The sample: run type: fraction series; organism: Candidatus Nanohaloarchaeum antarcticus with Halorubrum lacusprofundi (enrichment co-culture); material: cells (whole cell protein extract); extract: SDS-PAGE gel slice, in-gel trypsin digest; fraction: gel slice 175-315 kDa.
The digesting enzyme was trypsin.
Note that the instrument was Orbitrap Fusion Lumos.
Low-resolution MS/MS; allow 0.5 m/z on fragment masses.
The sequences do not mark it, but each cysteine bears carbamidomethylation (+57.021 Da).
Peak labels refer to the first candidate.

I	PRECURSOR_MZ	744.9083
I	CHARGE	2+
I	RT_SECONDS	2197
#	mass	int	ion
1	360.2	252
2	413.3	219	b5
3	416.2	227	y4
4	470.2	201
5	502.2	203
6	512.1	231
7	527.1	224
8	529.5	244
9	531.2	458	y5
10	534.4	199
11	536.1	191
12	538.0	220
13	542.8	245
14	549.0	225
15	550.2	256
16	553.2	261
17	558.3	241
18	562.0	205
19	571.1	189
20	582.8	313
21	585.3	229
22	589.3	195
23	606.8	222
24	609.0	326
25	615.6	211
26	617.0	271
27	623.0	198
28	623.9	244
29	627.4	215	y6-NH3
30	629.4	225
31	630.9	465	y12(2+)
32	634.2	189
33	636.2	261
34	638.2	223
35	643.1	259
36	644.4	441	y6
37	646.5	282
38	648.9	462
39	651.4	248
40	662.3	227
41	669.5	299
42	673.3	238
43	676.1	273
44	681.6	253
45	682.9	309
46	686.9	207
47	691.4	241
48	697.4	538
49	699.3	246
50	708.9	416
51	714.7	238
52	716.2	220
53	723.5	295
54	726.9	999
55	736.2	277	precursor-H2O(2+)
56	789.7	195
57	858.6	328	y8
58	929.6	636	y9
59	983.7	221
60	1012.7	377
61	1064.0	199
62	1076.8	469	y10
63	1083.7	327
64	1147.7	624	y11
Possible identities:
1) GGNLAM[+15.9949]ATILDGIVK [99%]
Theoretical neutral mass: 1487.8018 Da | Mass error: +0.2 ppm | Bond coverage: 8 of 14 | Precursor neutral mass: 1487.802 Da | Residues whose order the peaks leave open: G1-N3, T8-I9, G12-K15